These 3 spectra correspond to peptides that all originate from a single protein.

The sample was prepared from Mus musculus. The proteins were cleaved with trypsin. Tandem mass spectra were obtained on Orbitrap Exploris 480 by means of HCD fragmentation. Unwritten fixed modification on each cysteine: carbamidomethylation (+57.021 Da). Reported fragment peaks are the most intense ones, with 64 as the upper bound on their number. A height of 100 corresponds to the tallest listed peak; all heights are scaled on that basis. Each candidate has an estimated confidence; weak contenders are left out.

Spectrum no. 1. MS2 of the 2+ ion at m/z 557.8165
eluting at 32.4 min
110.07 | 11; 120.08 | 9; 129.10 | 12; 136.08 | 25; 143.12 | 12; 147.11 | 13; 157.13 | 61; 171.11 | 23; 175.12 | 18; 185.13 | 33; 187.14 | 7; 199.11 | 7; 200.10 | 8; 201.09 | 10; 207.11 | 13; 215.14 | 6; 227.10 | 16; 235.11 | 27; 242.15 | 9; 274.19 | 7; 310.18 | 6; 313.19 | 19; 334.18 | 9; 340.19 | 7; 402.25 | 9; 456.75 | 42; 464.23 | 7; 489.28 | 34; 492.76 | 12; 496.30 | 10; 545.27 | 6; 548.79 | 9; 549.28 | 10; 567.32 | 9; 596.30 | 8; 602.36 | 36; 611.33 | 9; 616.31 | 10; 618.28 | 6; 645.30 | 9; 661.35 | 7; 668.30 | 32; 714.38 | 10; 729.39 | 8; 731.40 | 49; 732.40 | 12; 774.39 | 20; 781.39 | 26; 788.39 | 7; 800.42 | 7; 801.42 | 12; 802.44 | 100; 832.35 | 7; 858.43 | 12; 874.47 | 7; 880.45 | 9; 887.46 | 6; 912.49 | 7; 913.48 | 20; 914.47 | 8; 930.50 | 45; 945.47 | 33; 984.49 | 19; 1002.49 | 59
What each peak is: y1 at 175.12, y2 at 274.19, y3 at 402.25, y4 at 489.28, y5 at 602.36, y6 at 731.40, y7 at 802.44, y8 at 930.50, b2 at 185.13, b3 at 313.19, y6-NH3 at 714.38, y8-H2O at 912.49, y8-NH3 at 913.48, y8-H2O 2+ at 456.75, a2 at 157.13, internal-QA at 200.10, internal-AE at 201.09, internal-LQ at 242.15
Suggested sequence: ALQAELSQVR, firm, 99%

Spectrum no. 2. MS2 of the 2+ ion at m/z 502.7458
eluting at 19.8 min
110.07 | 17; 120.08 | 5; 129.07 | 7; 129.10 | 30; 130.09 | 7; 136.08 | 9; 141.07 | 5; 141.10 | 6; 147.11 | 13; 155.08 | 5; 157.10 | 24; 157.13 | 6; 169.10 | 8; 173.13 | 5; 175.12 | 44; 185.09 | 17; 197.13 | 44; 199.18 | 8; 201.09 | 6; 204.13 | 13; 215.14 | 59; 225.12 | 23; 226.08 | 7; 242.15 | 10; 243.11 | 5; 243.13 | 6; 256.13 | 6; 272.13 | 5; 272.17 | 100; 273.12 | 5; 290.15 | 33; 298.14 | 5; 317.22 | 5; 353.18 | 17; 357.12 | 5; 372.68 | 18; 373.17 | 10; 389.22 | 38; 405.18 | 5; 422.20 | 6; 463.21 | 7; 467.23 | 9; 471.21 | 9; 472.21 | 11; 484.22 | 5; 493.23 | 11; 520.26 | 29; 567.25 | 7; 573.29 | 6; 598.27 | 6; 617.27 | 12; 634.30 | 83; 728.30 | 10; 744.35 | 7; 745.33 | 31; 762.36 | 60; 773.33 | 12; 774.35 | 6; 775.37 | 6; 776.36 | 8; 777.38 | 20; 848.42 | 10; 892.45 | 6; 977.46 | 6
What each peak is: y1 at 175.12, y2 at 290.15, y3 at 389.22, y4 at 520.26, y5 at 634.30, y6 at 762.36, b2 at 243.13, y2-H2O at 272.13, y2-NH3 at 273.12, y5-NH3 at 617.27, y6-H2O at 744.35, y6-NH3 at 745.33, y6-H2O 2+ at 372.68, y6-NH3 2+ at 373.17, b2-H2O at 225.12, b3-H2O at 353.18, b4-H2O at 467.23, b5-H2O at 598.27, a2 at 215.14, internal-LQ at 242.15, internal-QN at 243.11
Suggested sequence: ELQNMVDR, firm, 99%

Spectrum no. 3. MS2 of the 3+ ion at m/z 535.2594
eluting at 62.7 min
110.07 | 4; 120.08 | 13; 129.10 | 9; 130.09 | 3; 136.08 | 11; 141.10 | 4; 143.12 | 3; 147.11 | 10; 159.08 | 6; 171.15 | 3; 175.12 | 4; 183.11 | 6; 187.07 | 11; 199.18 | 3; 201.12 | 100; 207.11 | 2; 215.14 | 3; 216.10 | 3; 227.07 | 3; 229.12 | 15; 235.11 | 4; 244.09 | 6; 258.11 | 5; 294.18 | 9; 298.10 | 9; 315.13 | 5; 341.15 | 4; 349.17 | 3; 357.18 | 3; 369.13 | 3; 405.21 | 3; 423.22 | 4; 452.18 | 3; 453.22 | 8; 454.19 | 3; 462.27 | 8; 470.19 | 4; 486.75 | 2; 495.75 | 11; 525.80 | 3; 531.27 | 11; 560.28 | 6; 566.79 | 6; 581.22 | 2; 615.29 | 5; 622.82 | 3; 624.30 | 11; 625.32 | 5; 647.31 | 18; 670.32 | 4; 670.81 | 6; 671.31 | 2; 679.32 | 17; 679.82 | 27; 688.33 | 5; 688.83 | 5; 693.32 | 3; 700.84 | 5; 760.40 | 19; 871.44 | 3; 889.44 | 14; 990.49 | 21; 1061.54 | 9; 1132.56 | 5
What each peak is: y1 at 147.11, y2 at 294.18, y3 at 423.22, y4 at 560.28, y5 at 647.31, y6 at 760.40, y7 at 889.44, y8 at 990.49, y8 2+ at 495.75, y9 at 1061.54, y9 2+ at 531.27, y10 at 1132.56, y10 2+ at 566.79, y11 2+ at 624.30, y12 2+ at 688.33, b2 at 229.12, b3 at 357.18, y1-H2O at 129.10, y1-NH3 at 130.09, y3-H2O at 405.21, y7-H2O at 871.44, y8-H2O 2+ at 486.75, y11-H2O 2+ at 615.29, y12-H2O 2+ at 679.32, y12-NH3 2+ at 679.82, b4-H2O at 454.19, a2 at 201.12, internal-DA-CO at 159.08, internal-DA at 187.07, internal-QD-CO at 216.10, internal-QD at 244.09, internal-DAA at 258.11, internal-QDA at 315.13, H immonium at 110.07, F immonium at 120.08, y12 2+ isotope at 688.83
Suggested sequence: DLQDAATELSHEFK, firm, 99%

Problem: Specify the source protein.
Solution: FYVE and coiled-coil domain-containing protein 1 (Fyco1, Q8VDC1).

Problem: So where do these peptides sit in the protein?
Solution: DLQDAATELSHEFK (16-29), ELQNMVDR (588-595), ALQAELSQVR (831-840).

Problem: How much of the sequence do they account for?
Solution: Residues covered: 32; residues in the protein: 1437; coverage: 2%.